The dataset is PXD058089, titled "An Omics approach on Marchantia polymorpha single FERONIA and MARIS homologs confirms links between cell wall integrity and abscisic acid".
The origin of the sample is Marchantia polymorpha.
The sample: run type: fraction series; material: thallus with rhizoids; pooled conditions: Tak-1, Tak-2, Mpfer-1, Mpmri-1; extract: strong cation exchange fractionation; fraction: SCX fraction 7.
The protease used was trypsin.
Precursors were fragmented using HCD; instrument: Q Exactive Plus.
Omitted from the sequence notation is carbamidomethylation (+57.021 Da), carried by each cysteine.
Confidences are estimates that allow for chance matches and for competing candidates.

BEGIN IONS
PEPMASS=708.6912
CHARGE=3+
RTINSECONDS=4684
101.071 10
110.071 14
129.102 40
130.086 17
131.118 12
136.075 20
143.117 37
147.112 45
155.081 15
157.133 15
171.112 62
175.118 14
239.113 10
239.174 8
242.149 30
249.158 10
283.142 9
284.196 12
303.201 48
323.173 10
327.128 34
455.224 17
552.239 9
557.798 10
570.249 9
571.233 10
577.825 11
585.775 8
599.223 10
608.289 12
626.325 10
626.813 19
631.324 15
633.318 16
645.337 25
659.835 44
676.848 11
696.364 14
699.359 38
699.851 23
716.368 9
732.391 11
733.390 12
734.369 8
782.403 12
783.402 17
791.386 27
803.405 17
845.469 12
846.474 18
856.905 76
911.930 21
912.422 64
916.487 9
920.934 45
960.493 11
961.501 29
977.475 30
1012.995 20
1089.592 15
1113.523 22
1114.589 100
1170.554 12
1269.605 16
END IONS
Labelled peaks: y1 175.12, y5 645.34, y5(2+) 323.17, y6 716.37, y7 803.41, y8 916.49, y10 1114.59, y10(2+) 557.80, y11(2+) 626.33, y12(2+) 676.85, y13(2+) 734.37, y14(2+) 791.39, y15(2+) 856.91, y16(2+) 920.93, y17(2+) 977.48, y18(2+) 1013.00, b2 171.11, b3 284.20, y16-18(2+) 911.93, y16-17(2+) 912.42, a2 143.12, int. TH 239.11, int. IQ 242.15, imm. Q 101.07, imm. H 110.07
Best candidate: VAIQMNDTHPTLSAPELMR, 0.99
PTMs: none
Chemical formula: C90H150N26O29S2
Cleavages seen: 14 of 18
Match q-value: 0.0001
Protein match: Alpha-1,4 glucan phosphorylase (AXG93_4145s1050, A0A176WM91)
Location: 397-415
Organism: Marchantia polymorpha
Precursor neutral mass: 2123.052 Da